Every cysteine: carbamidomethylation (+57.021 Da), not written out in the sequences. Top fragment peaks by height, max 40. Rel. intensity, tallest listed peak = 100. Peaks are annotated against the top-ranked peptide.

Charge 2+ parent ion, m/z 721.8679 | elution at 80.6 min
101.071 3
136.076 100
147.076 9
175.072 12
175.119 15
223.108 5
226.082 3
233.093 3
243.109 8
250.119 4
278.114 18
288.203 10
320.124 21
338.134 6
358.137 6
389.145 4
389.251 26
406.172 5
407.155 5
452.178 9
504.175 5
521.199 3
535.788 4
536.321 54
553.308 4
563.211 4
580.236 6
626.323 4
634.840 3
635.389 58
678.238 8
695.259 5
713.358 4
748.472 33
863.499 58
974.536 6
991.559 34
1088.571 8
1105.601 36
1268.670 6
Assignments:
| m/z | ion |
|---|---|
| 175.119 | y(1) +R |
| 288.203 | y(2) +L |
| 389.251 | y(3) +T |
| 536.321 | y(4) +F |
| 635.389 | y(5) +V |
| 748.472 | y(6) +I |
| 863.499 | y(7) +D |
| 991.559 | y(8) +Q |
| 1105.601 | y(9) +N |
| 553.308 | y(9)++ |
| 1268.670 | y(10) +Y |
| 634.840 | y(10)++ |
| 175.072 | b(2) +SS |
| 338.134 | b(3) +Y |
| 452.178 | b(4) +N |
| 580.236 | b(5) +Q |
| 695.259 | b(6) +D |
| 974.536 | y(8)-NH3 |
| 1088.571 | y(9)-NH3 |
| 626.323 | y(10)-NH3++ |
| 320.124 | b(3)-H2O |
| 563.211 | b(5)-NH3 |
| 678.238 | b(6)-NH3 |
| 147.076 | a(2) |
| 713.358 | precursor-NH3++ |
| 243.109 | int. NQ |
| 250.119 | int. YN-CO |
| 278.114 | int. YN |
| 358.137 | int. NQD |
| 406.172 | int. YNQ |
| 521.199 | int. YNQD |
| 101.071 | immonium Q |
| 136.076 | immonium Y |
Likeliest peptide: SSYNQDIVFTLR
Estimated probability: 99%
PTMs: none
Chemical formula: C64H99N17O21
Calculated monoisotopic mass: 1441.7201 Da
Error: +0.8 ppm
Share of listed intensity explained: 95%
Backbone bonds with an ion: 10 of 11
Order not shown by the fragments: none

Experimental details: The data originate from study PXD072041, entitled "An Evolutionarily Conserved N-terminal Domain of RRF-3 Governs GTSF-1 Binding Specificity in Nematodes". Organisms in this study: Caenorhabditis briggsae and Pristionchus pacificus. Conditions of this sample: material: whole animals (gravid adults); genotype: wild type; treatment: IgG control (rabbit IgG); time: adult; extract: immunoprecipitation. The sample was digested using trypsin. The instrument in this experiment was Q Exactive Plus; ions were fragmented by HCD.